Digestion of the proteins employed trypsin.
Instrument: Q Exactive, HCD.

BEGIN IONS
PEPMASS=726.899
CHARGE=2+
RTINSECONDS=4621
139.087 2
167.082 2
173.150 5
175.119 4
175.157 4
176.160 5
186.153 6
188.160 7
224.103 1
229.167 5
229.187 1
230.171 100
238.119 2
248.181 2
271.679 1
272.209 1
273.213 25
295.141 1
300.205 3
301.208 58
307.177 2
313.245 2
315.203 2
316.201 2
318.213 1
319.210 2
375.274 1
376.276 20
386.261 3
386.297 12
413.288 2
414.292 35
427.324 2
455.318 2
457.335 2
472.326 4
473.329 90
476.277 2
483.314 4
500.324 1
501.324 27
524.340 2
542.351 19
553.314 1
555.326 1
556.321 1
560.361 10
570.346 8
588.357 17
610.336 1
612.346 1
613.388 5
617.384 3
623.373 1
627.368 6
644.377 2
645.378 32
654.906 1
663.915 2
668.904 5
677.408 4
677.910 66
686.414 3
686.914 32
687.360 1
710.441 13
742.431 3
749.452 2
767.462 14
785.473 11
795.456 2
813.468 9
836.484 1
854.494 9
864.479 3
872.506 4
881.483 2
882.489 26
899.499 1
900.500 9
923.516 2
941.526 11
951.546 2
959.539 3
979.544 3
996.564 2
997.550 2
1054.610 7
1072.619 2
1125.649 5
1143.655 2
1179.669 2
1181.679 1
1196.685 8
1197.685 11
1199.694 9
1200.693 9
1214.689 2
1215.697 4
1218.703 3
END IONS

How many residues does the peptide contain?
Residue count: 10.

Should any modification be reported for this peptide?
Yes, the peptide is modified: a TMT 6/10/11-plex tag on the N-terminus, phosphorylation on S8 and a TMT 6/10/11-plex tag on K10.

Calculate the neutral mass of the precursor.
1451.783 Da, which is the difference m/z − 1.00728 multiplied by 2.

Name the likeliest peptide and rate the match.
#1 (+229.16)-ALSSGPAS(+79.97)PK(+229.16) (0.99)

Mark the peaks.
| m/z | ion |
|---|---|
| 230.171 | whole tag |
| 273.213 | a1 |
| 301.208 | b1 |
| 376.276 | y1 |
| 386.297 | a2 |
| 414.292 | b2 |
| 455.318 | y2-18 |
| 473.329 | y2 |
| 483.314 | b3-18 |
| 501.324 | b3 |
| 542.351 | y3-98 |
| 560.361 | a4 |
| 570.346 | b4-18 |
| 588.357 | b4 |
| 613.388 | y4-98 |
| 617.384 | a5 |
| 627.368 | b5-18 |
| 645.378 | b5 |
| 677.910 | p-98^2 |
| 710.441 | y5-98 |
| 742.431 | b6 |
| 767.462 | y6-98 |
| 785.473 | a7 |
| 795.456 | b7-18 |
| 813.468 | b7 |
| 854.494 | y7-98 |
| 882.489 | b8-98 |
| 941.526 | y8-98 |
| 979.544 | b9-98 |
| 1054.610 | y9-98 |

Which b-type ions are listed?
b1, b2, b3, b4, b5, b6 and b7.